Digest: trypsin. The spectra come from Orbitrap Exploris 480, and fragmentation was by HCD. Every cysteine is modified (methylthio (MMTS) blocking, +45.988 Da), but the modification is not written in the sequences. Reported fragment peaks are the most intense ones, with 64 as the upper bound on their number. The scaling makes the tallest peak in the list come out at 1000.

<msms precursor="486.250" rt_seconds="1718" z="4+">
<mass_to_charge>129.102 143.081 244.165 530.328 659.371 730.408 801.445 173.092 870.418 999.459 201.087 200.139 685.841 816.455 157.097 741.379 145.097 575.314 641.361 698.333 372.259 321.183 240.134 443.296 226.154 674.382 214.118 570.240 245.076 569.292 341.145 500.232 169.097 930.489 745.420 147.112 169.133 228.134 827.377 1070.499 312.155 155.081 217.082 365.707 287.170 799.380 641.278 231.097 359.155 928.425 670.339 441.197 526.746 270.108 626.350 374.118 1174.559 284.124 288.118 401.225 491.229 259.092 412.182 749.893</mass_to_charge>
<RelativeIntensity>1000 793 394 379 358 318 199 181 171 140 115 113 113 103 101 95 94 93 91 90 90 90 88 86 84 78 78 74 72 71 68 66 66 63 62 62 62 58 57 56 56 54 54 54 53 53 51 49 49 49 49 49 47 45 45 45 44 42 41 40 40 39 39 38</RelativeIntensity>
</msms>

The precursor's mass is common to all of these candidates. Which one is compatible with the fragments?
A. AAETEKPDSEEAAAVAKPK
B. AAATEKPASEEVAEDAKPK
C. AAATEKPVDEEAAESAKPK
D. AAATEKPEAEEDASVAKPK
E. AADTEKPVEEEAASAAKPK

C fits best.

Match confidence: very strong
Peak assignments: 147.112 is y1, 244.165 is y2, 372.259 is y3, 443.296 is y4, 530.328 is y5, 659.371 is y6, 730.408 is y7, 365.707 is y7++, 801.445 is y8, 401.225 is y8++, 930.489 is y9, 1174.559 is y11, 685.841 is y13++, 749.893 is y14++, 143.081 is b2, 214.118 is b3, 129.102 is y1-H2O, 226.154 is y2-H2O, 641.361 is y6-H2O, 321.183 is y6-H2O++, 741.379 is y14-NH3++, 145.097 is int(AT-CO), 155.081 is int(AT-H2O), 173.092 is int(AT), 200.139 is int(AK), 201.087 is int(EA), 217.082 is int(ES), 231.097 is int(TE), 245.076 is int(DE), 259.092 is int(EE), 270.108 is int(AES-H2O), 287.170 is int(SAK), 288.118 is int(AES), 312.155 is int(PVD), 359.155 is int(AAES), 374.118 is int(DEE), 441.197 is int(PVDE), 570.240 is int(PVDEE), 641.278 is int(PVDEEA)